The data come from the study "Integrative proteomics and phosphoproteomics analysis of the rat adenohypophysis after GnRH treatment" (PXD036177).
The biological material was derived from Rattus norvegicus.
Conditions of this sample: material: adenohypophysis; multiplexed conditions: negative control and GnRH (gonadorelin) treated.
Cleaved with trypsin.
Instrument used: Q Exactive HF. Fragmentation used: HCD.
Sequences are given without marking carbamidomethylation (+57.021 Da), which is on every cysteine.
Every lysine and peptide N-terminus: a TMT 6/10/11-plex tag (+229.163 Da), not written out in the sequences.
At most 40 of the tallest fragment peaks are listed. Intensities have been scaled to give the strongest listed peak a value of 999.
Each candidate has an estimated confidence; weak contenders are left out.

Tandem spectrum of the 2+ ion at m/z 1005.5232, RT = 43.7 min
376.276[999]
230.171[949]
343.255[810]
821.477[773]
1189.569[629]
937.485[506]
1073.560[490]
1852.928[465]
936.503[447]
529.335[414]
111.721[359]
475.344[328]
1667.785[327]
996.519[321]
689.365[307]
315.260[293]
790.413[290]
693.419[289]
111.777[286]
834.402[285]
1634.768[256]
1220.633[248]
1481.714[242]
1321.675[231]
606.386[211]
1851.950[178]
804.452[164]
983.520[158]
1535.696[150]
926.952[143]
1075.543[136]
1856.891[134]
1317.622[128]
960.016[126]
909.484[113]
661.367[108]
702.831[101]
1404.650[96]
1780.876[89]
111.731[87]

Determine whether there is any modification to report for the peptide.
Nope.

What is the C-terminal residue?
Lysine, i.e. K.

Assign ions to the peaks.
376.276 -> y(1) +K | 475.344 -> y(2) +V | 606.386 -> y(3) +M | 693.419 -> y(4) +S | 821.477 -> y(5) +Q | 936.503 -> y(6) +D | 1073.560 -> y(7) +H | 1220.633 -> y(8) +F | 1321.675 -> y(9) +T | 1481.714 -> y(10) +C | 1667.785 -> y(11) +W | 834.402 -> y(11)²⁺ | 343.255 -> b(1) +L | 529.335 -> b(2) +W | 689.365 -> b(3) +C | 790.413 -> b(4) +T | 937.485 -> b(5) +F | 1189.569 -> b(7) +HD | 1317.622 -> b(8) +Q | 1404.650 -> b(9) +S | 702.831 -> b(9)²⁺ | 1535.696 -> b(10) +M | 1634.768 -> b(11) +V | 804.452 -> y(5)-NH3 | 315.260 -> a(1) | 661.367 -> a(3) | 909.484 -> a(5) | 996.519 -> parent-H2O²⁺ | 230.171 -> whole tag

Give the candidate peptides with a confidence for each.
{"LWCTFHDQSMVK": "99%"}